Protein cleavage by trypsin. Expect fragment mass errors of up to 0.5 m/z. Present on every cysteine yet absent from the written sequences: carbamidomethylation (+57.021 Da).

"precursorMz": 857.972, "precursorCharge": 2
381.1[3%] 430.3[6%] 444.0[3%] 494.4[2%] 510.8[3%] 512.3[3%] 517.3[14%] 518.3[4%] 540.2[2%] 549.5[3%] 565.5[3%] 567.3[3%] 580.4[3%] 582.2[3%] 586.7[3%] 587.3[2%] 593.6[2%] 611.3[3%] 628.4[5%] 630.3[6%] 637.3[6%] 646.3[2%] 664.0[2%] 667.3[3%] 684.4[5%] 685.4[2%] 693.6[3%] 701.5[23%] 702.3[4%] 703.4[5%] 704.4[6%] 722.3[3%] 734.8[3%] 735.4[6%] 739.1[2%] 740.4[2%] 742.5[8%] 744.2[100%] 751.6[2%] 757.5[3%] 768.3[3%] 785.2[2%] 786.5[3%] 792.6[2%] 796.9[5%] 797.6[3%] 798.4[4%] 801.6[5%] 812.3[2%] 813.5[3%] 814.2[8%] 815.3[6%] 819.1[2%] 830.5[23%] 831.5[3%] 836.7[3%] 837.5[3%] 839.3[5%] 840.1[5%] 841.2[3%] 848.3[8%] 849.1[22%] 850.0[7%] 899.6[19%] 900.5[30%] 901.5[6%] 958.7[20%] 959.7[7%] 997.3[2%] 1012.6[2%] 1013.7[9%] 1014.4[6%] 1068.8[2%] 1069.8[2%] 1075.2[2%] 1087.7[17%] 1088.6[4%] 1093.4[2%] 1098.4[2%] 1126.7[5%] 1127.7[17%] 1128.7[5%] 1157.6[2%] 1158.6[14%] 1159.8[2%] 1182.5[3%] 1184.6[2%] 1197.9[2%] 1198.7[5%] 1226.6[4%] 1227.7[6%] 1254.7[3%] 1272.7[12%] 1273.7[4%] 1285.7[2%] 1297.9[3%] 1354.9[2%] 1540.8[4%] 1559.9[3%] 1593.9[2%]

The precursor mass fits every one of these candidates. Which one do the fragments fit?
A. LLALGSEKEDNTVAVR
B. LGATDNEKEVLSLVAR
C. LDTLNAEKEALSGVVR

C (LDTLNAEKEALSGVVR). Matches among the b and y ions: 7 for A, 9 for B and 19 for C.

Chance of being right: 0.99
What each peak is: {"430.3": "y4", "517.3": "y5", "518.3": "y5 13C", "611.3": "b6-NH3", "628.4": "b6", "630.3": "y6", "701.5": "y7", "702.3": "y7 13C", "744.2": "y14^2", "757.5": "b7", "813.5": "y8-NH3", "830.5": "y8", "831.5": "y8 13C", "849.1": "precursor-H2O^2", "958.7": "y9", "959.7": "y9 13C", "1087.7": "y10", "1088.6": "y10 13C", "1158.6": "y11", "1159.8": "y11 13C", "1198.7": "b11", "1254.7": "y12-H2O", "1272.7": "y12", "1273.7": "y12 13C", "1285.7": "b12", "1540.8": "b15"}